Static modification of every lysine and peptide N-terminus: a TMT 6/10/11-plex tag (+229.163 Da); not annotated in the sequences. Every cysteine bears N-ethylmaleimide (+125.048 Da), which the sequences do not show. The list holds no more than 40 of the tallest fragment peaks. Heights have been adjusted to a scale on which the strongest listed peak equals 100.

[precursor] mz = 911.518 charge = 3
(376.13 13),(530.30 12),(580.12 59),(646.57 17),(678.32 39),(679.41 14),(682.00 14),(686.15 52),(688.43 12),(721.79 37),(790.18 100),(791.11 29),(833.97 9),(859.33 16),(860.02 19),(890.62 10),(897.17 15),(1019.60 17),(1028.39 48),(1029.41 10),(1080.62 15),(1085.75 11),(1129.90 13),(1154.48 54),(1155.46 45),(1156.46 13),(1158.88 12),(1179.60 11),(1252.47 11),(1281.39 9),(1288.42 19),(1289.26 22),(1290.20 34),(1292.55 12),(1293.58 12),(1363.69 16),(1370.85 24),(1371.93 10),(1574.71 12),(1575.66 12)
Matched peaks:
m/z 376.13: y(1)
m/z 580.12: y(6)++
m/z 646.57: b(9)++
m/z 678.32: b(4)
m/z 679.41: b(4) 13C
m/z 682.00: b(10)++
m/z 686.15: y(8)++ or y(14)+++
m/z 688.43: y(4)
m/z 721.79: y(9)++
m/z 790.18: y(10)++
m/z 1028.39: y(14)++
m/z 1085.75: y(15)++
m/z 1129.90: b(16)++
m/z 1154.48: b(8)
m/z 1155.46: b(8) 13C
m/z 1158.88: y(6)
m/z 1179.60: b(17)++
m/z 1370.85: y(8)
m/z 1371.93: y(8) 13C
m/z 1574.71: b(12)
m/z 1575.66: b(12) 13C
Interpretation: DAFDTLFDHAPDKLNVVK, probability 99%
Calculated monoisotopic mass: 2731.5154 Da; Matched intensity: 67%; Protein: Alpha-parvin (Parva, Q9EPC1); Species: Mus musculus

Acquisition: The sample was sourced from Mus musculus. The peptides come from proteins digested with trypsin. Instrument used: LTQ Orbitrap Velos. Fragmentation used: CID. Expect fragment mass errors of up to 0.5 m/z.